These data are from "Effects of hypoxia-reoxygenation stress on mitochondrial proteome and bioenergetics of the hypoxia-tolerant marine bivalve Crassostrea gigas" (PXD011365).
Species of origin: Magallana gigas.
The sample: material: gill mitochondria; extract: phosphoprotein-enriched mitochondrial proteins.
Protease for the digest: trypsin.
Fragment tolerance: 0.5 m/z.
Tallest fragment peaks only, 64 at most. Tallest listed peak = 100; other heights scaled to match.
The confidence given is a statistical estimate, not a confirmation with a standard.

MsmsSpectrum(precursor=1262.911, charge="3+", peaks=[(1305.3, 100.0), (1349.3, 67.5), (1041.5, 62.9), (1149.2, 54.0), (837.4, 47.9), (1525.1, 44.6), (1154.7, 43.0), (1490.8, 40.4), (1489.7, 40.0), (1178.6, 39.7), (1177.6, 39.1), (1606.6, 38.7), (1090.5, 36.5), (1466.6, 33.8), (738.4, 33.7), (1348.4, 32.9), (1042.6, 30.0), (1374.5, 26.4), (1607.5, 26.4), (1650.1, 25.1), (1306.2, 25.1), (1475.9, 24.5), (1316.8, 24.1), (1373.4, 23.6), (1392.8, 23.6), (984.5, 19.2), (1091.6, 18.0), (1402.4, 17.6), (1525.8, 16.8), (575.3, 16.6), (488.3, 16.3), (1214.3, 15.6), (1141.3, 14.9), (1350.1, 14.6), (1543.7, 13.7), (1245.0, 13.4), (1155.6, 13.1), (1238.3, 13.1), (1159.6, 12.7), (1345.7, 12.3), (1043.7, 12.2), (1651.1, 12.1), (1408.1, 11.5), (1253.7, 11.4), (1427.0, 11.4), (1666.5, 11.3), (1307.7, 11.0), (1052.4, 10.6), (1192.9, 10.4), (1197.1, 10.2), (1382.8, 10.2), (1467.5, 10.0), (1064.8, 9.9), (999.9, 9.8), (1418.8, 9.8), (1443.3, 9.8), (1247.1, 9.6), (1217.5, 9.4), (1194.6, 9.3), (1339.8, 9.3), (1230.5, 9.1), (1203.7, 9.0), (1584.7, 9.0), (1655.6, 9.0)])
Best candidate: DKIVYEEGGVSPAGSPSQENDDEEVLGFVYSPDEK isolated at M+1
Certainty: 0.35
Next best: DKIVYEEGGVSPAGSPSQEN[Deamidated]DDEEVLGFVYSPDEK [0.30]; DKIVYEEGGVSPAGSPSQ[Deamidated]ENDDEEVLGFVYSPDEK [0.20]; another sequence or form [0.15]
Neutral mass: 3785.711 Da (M+1 peak)
Ions assigned for the leading candidate: y4 = 488.3, y5 = 575.3, y6 = 738.4, y7 = 837.4, y8 = 984.5, y9 = 1041.5, y9 13C = 1042.6, b10 = 1090.5, b10 13C = 1091.6, y20++ = 1149.2, y10 = 1154.7, y10 13C = 1155.6, b11-H2O = 1159.6, b11 = 1177.6, y21++ = 1192.9, y11 = 1253.7, y24++ = 1305.3, b25-H2O++ = 1307.7, b25++ = 1316.8, y25-H2O++ = 1339.8, b13 = 1345.7, y25++ = 1348.4, b26++ = 1373.4, y12 = 1382.8, b27-H2O++ = 1392.8, y27++ = 1427.0, b28-H2O++ or b28-NH3++ = 1466.6, b15 = 1489.7, b15 13C = 1490.8, b29++ = 1525.1, b30++ = 1606.6, b31++ = 1650.1